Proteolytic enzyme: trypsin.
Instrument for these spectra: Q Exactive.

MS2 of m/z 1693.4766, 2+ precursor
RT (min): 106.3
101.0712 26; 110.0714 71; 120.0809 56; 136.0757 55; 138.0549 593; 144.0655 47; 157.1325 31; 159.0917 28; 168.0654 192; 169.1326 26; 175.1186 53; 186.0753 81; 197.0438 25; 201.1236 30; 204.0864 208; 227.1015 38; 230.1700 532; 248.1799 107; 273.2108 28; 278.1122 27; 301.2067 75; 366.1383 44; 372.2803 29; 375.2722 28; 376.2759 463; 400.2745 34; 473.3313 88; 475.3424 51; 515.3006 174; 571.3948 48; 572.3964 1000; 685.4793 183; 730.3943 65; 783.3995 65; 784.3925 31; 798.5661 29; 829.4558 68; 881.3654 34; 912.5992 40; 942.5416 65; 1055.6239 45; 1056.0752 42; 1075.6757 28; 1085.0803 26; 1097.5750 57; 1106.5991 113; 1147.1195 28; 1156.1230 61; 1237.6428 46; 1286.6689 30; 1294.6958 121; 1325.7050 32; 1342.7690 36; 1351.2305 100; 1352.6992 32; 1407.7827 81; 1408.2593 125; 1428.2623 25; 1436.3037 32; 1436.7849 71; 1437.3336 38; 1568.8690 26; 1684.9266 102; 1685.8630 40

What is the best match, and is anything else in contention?
[TMT6plex]-AVDQSVLLMRPEAELSAATVYNLLPVK[TMT6plex]
Probability correct: 90%

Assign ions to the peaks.
101.0712  imm Q
136.0757  imm Y
201.1236  LS internal
227.1015  PE internal
230.1700  tag ion
273.2108  a(1)
278.1122  YN internal
301.2067  b(1)
372.2803  a(2)
376.2759  y(1)
400.2745  b(2)
475.3424  y(2)
515.3006  b(3)
572.3964  y(3)
685.4793  y(4)
730.3943  b(5)
798.5661  y(5)
829.4558  b(6)
912.5992  y(6)
942.5416  b(7)
1055.6239  b(8)
1056.0752  b(18) 2+
1075.6757  y(7)
1097.5750  b(19)-H2O 2+
1106.5991  b(19) 2+
1147.1195  b(20)-H2O 2+
1156.1230  b(20) 2+
1237.6428  b(21) 2+
1294.6958  b(22) 2+
1342.7690  b(10)
1351.2305  b(23) 2+
1407.7827  b(24) 2+
1436.3037  y(24) 2+
1568.8690  b(12)
1684.9266  precursor-NH3 2+

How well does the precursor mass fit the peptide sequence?
From the calculated m/z, 1693.4621, an error of +8.6 ppm follows.

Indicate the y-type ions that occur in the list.
y1, y2, y3, y4, y5, y6, y7 and y24.

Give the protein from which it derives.
Alpha-2-macroglobulin (A2M, Q7SIH1), residues 599 to 625.